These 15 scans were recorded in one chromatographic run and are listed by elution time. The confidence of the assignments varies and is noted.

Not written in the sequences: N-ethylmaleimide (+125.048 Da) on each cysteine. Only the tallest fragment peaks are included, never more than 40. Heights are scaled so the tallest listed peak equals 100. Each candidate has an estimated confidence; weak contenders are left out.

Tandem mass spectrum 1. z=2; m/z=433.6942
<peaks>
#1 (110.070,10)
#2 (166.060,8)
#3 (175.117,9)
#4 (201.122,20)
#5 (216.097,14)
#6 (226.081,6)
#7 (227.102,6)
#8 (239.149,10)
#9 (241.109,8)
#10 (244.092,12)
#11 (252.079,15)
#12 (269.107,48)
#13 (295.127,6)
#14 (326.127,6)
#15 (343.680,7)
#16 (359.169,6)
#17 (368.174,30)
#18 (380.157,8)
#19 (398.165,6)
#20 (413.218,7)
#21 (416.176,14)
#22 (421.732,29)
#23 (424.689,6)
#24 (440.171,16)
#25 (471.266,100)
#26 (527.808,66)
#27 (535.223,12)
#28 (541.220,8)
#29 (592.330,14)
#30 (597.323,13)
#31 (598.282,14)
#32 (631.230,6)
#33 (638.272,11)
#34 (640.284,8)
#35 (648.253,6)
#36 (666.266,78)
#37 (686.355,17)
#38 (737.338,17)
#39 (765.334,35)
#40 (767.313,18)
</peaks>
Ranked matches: no peptide assigned

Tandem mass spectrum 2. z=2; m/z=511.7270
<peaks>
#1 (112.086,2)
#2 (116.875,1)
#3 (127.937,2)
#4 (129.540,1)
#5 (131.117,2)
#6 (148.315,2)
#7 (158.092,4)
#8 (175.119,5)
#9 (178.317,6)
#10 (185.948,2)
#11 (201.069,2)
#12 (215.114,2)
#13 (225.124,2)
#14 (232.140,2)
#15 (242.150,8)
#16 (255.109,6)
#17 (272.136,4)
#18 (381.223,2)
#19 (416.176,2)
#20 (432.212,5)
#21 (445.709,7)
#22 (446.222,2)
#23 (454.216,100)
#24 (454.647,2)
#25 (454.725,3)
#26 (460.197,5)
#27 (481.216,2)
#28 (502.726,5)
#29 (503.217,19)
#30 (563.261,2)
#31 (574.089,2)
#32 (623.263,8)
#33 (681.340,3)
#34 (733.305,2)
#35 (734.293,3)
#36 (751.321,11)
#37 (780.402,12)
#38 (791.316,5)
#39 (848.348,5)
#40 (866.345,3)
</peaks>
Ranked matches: {"DRQYCGR": "very strong, 98%"}
Modifications: only the fixed ones
Molecular formula: C41H63N15O14S
Mass error: -0.5 ppm
Marked peaks:
y1: 175.119
y2: 232.140
y3: 460.197
y4: 623.263
y5: 751.321
y6^2: 454.216
b2: 272.136
b4: 563.261
b5: 791.316
b6: 848.348
y1-NH3: 158.092
y2-NH3: 215.114
y5-NH3: 734.293
b2-NH3: 255.109
parent-H2O^2: 502.726
parent-NH3^2: 503.217
imm(R-NH3): 112.086

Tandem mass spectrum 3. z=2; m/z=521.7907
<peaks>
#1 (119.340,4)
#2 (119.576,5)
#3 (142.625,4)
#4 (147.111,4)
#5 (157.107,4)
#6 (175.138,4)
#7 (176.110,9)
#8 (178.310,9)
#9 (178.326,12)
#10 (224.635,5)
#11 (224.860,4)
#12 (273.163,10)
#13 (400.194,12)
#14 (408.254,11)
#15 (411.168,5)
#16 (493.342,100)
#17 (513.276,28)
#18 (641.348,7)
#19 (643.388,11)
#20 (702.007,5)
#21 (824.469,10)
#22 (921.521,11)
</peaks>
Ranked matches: {"RQDLQAVGR": "moderate, 65%"}
Marked peaks:
y6: 643.388
b3: 400.194
b4: 513.276
b5: 641.348
y1-H2O: 157.107

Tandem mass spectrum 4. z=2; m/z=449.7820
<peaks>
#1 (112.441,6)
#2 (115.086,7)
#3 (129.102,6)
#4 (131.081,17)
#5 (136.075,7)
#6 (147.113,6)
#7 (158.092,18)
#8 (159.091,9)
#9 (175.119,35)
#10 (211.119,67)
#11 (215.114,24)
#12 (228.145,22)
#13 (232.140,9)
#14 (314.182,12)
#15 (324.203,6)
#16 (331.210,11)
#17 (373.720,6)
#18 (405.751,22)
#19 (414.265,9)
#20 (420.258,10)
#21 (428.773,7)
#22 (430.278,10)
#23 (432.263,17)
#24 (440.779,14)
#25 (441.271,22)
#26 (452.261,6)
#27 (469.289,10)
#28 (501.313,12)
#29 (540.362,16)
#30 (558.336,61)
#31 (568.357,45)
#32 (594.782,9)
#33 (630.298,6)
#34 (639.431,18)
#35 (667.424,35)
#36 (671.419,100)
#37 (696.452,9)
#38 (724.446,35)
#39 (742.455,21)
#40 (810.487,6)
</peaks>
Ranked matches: {"ARLGAVVGR": "very strong, 99%"}
Modifications: none
Molecular formula: C38H71N15O10
Mass error: -1.5 ppm
Marked peaks:
y1: 175.119
y2: 232.140
y3: 331.210
y4: 430.278
y5: 501.313
y6: 558.336
y7: 671.419
y8^2: 414.265
b2: 228.145
b5: 469.289
b6: 568.357
b7: 667.424
b8: 724.446
y1-NH3: 158.092
y2-NH3: 215.114
y3-NH3: 314.182
y8-NH3: 810.487
y8-NH3^2: 405.751
b2-NH3: 211.119
b3-NH3: 324.203
b5-NH3: 452.261
a6: 540.362
a7: 639.431
a8: 696.452
parent-H2O^2: 440.779
parent-NH3^2: 441.271

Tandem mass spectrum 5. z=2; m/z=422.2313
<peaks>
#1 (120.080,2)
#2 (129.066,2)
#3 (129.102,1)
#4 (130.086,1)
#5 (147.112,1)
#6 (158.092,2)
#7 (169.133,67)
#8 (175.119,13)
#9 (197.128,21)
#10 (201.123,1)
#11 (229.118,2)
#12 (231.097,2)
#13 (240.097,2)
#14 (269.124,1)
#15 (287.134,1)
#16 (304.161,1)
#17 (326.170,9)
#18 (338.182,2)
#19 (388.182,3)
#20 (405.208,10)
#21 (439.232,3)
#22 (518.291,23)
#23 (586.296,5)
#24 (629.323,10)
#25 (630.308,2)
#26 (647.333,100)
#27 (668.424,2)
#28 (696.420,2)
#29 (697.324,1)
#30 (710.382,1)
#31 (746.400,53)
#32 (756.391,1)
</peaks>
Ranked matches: not identified

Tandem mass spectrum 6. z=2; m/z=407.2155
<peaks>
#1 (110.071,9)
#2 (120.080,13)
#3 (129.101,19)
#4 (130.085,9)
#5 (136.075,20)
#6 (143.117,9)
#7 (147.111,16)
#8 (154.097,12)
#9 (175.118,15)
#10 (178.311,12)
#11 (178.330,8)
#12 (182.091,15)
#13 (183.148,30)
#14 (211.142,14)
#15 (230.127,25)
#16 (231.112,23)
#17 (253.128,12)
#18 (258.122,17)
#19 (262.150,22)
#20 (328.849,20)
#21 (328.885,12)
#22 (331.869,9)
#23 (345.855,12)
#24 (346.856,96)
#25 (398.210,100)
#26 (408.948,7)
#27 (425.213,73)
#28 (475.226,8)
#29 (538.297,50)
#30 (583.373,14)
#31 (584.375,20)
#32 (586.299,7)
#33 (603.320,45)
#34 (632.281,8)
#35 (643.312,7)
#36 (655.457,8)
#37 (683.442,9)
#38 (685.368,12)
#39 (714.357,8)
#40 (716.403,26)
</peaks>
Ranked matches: {"VAFAYSR": "moderate, 75%"}
Marked peaks:
y1: 175.118
y2: 262.150
y3: 425.213
y5: 643.312
y6: 714.357
a2: 143.117
parent-H2O^2: 398.210
imm(F): 120.080
imm(Y): 136.075

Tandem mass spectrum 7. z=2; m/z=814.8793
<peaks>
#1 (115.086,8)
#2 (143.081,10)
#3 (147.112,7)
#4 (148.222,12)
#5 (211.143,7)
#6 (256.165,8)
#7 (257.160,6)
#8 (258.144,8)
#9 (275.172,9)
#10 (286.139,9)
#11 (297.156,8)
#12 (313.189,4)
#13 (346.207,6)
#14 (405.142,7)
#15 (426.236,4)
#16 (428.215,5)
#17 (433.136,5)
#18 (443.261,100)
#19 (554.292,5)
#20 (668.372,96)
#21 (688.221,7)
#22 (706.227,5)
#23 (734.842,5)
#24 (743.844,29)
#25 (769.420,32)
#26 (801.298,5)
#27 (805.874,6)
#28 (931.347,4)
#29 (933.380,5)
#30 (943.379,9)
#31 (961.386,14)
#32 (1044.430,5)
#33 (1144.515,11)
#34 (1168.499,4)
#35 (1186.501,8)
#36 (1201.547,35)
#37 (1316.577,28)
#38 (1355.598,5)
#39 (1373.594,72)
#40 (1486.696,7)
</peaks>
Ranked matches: unassigned

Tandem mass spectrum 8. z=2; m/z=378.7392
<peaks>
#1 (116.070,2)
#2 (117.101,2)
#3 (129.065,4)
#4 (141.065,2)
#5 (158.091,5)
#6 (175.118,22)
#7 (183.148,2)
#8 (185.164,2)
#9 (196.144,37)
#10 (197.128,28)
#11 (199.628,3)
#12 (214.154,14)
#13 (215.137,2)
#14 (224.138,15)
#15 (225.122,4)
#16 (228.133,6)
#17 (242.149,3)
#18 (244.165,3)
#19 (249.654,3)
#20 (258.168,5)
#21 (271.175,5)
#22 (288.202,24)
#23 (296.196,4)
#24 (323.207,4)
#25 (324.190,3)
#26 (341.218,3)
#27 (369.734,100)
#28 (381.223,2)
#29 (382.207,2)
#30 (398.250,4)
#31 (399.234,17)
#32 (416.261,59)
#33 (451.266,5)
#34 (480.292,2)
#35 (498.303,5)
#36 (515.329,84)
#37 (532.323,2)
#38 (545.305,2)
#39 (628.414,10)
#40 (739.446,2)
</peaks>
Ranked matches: {"QLVGALR": "weak, 45%", "QLVGLAR": "very weak, 15%"}
Marked peaks under the best match:
y1: 175.118
y2: 288.202
y4: 416.261
y5: 515.329
y5^2: 258.168
y6: 628.414
b2: 242.149
b3: 341.218
y1-NH3: 158.091
y2-NH3: 271.175
y4-H2O: 398.250
y4-NH3: 399.234
y5-NH3: 498.303
y5-NH3^2: 249.654
b2-H2O: 224.138
b2-NH3: 225.122
b3-H2O: 323.207
b3-NH3: 324.190
b5-H2O: 451.266
a2: 214.154
parent-H2O^2: 369.734
int GA: 129.065
int VGA: 228.133

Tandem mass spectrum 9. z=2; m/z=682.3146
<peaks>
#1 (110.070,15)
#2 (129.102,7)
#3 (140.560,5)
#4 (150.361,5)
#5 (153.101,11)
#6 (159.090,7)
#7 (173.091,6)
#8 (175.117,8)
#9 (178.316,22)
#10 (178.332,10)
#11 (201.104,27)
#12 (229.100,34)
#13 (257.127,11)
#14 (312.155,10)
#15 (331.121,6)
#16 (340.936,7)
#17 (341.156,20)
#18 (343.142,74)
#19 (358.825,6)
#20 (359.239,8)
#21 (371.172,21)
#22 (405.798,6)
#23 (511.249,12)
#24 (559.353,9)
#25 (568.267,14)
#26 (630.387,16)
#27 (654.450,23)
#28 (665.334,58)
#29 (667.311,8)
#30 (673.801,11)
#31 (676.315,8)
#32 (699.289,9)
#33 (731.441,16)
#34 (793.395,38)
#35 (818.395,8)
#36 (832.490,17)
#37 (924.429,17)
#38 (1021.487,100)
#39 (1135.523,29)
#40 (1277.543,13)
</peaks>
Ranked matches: unidentified

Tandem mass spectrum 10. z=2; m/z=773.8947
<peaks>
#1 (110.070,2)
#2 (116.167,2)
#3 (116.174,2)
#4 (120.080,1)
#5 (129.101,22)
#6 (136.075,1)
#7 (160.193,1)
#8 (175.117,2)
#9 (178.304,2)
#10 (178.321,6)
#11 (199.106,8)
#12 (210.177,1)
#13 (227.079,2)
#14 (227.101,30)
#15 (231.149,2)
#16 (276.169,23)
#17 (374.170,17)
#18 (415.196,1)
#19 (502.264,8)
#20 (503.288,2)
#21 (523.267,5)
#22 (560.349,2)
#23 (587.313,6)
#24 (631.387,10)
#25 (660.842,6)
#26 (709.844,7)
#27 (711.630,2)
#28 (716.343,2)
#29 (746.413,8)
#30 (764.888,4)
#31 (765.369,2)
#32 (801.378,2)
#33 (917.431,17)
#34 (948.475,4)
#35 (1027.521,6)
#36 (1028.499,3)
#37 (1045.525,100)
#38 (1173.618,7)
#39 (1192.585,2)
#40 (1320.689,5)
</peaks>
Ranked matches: unassigned

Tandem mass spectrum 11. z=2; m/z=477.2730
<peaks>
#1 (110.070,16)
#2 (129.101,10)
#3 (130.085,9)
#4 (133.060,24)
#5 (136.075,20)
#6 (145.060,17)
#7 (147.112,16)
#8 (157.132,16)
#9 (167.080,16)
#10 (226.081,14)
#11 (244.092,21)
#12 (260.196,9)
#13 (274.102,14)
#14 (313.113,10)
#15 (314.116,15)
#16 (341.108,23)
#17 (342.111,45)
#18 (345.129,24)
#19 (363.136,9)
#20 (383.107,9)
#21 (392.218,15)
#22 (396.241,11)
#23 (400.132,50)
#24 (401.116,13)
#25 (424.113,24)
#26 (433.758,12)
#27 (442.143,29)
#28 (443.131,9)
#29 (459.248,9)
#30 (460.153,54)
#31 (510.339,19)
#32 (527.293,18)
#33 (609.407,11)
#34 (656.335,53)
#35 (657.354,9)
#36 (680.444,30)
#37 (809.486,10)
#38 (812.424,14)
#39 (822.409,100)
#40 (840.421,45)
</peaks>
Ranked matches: unidentified

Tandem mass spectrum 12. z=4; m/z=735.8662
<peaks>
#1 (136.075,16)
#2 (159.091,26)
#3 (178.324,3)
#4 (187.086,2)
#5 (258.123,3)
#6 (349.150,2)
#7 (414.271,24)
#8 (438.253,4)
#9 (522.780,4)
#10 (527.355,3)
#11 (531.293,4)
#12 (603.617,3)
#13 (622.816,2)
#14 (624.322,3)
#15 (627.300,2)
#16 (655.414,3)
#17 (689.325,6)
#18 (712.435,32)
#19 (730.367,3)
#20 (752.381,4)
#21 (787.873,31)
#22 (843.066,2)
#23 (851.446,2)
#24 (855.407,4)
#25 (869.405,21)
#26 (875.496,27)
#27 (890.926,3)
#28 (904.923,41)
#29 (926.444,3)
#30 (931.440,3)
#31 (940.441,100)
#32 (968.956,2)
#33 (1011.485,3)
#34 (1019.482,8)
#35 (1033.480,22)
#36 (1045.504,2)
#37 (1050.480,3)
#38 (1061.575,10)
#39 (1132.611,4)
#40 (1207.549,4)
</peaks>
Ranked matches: unidentified

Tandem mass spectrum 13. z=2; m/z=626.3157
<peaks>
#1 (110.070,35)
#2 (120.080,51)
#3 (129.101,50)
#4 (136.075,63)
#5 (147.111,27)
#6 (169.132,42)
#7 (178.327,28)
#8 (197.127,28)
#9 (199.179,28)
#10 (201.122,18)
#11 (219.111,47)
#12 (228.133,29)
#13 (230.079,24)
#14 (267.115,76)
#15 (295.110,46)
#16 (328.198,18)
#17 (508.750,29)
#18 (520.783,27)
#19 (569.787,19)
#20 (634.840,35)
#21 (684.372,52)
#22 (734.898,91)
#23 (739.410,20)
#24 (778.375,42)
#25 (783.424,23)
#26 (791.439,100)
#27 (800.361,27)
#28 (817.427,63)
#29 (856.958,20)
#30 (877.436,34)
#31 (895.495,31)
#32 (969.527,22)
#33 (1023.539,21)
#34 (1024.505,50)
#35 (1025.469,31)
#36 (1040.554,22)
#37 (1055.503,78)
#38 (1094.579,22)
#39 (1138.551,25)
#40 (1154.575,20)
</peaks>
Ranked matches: no confident match

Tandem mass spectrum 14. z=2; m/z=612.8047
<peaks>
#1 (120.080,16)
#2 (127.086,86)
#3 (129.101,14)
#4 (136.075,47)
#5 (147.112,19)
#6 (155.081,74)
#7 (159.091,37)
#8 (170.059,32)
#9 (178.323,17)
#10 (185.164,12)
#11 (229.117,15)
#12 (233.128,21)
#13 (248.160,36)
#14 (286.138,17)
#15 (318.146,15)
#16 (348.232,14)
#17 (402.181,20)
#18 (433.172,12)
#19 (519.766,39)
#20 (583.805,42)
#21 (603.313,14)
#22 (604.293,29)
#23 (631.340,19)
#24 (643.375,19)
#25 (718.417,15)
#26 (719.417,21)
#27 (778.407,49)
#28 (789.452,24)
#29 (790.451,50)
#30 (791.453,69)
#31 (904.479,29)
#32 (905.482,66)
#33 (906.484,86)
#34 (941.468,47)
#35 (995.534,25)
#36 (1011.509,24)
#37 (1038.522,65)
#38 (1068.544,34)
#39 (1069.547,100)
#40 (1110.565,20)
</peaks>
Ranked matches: {"WPYFLENQK": "strong, 95%"}
Modifications: none
Molecular formula: C60H81N13O15
Mass error: -2.2 ppm
Marked peaks:
y1: 147.112
y5: 631.340
y6: 778.407
y7: 941.468
y8: 1038.522
y8^2: 519.766
y1-H2O: 129.101
parent-NH3^2: 604.293
imm(F): 120.080
imm(Y): 136.075
imm(W): 159.091

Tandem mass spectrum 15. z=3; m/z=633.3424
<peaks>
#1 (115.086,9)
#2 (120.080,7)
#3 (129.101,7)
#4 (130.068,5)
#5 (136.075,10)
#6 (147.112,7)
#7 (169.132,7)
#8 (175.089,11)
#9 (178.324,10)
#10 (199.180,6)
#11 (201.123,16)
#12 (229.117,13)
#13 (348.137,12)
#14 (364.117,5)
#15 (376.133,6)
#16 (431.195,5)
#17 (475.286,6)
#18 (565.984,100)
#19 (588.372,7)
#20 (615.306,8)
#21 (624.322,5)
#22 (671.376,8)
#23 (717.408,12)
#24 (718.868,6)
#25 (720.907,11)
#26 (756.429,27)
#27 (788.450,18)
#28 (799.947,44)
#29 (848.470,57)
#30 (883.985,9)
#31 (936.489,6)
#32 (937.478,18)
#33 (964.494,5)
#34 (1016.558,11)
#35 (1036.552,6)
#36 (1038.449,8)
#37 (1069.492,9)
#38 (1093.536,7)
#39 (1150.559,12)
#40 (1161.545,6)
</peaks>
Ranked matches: {"MAPSAVEQALRENIQLK": "strong, 90%"}
Modifications: none
Molecular formula: C81H140N24O26S
Mass error: -2.0 ppm
Marked peaks:
y1: 147.112
y11^2: 671.376
y12^2: 720.907
y13^2: 756.429
y14^2: 799.947
y15^2: 848.470
y15^3: 565.984
y16^2: 883.985
y1-H2O: 129.101
a2: 175.089

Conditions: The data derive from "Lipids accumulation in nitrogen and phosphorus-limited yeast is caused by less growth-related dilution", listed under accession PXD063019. Species listed for the study: Yarrowia lipolytica and Rhodotorula toruloides. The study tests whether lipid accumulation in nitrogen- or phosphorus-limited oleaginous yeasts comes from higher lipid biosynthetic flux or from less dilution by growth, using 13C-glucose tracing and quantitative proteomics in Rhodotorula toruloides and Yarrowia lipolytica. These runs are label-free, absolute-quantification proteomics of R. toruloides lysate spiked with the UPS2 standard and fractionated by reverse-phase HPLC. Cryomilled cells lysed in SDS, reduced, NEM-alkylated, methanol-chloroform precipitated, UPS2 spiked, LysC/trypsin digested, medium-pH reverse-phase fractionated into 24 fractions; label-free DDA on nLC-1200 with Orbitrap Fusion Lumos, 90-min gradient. Proteins were cut into peptides with trypsin. Fragmentation: HCD.